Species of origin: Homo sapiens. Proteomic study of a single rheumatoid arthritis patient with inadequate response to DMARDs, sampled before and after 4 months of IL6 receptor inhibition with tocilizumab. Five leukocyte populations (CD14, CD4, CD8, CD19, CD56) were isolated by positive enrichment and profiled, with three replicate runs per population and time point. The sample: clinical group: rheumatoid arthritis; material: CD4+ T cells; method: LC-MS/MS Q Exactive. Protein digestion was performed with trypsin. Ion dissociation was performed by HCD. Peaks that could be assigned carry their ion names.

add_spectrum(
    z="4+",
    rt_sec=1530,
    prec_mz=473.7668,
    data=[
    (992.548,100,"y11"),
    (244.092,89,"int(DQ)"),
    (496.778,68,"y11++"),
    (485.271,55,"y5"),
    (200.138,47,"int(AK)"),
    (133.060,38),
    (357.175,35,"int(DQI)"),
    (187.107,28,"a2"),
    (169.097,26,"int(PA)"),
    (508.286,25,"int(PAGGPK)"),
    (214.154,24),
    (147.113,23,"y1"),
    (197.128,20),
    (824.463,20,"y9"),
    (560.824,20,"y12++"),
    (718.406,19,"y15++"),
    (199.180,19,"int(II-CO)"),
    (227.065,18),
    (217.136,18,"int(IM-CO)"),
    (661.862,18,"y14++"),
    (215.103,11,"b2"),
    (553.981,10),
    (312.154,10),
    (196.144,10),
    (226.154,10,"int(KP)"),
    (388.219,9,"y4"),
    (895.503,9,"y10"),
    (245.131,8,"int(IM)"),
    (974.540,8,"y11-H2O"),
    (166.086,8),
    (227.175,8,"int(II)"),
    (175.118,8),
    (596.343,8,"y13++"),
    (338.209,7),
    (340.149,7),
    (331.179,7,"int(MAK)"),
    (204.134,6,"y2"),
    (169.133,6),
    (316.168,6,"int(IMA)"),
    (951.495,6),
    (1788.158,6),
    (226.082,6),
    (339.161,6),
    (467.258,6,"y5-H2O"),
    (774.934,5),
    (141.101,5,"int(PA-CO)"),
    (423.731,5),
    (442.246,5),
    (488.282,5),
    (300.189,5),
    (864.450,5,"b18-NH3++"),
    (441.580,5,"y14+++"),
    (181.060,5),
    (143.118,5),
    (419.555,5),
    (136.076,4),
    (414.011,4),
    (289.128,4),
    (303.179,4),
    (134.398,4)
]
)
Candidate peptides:
  VDQIIMAKPAGGPKPPSGK at M+1, 0.90
Explained intensity: 74%
Protein: T-complex protein 1 subunit theta (CCT8, P50990)
Residues: 521-539
Species: Homo sapiens